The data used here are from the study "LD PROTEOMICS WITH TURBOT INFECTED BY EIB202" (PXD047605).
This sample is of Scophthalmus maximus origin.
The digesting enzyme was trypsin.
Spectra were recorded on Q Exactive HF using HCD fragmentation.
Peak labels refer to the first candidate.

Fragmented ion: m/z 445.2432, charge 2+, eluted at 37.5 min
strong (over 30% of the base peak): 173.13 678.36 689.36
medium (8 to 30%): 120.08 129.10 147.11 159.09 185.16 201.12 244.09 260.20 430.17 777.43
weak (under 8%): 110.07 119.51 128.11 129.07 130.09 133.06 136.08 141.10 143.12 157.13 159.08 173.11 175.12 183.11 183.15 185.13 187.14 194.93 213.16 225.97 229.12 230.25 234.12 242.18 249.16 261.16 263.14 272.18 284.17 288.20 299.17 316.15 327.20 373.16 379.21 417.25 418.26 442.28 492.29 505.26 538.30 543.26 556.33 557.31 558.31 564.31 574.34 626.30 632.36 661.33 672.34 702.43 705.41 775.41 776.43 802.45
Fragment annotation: 147.11 (y1), 260.20 (y2), 574.34 (y4), 689.36 (y5), 802.45 (y6), 201.12 (b2), 316.15 (b3), 129.10 (y1-H2O), 130.09 (y1-NH3), 556.33 (y4-H2O), 557.31 (y4-NH3), 672.34 (y5-NH3), 183.11 (b2-H2O), 173.13 (a2), 229.12 (int. LD), 244.09 (int. DQ), 430.17 (int. DQW), 543.26 (int. LDQW), 159.09 (imm. W)
Hits:
  SLDQWLK [fairly confident, 95%]
Formula: C41H64N10O12
Calculated monoisotopic mass: 888.4705 Da
Precursor error: +1.5 ppm
Bonds covered: 5 of 6
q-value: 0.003
Observed mass: 888.472 Da
Probably co-isolated: LANVLFGR [z=2] - 175.12 (y1), 185.13 (b2), 299.17 (b3), 379.21 (y3), 492.29 (y4), 705.41 (y6)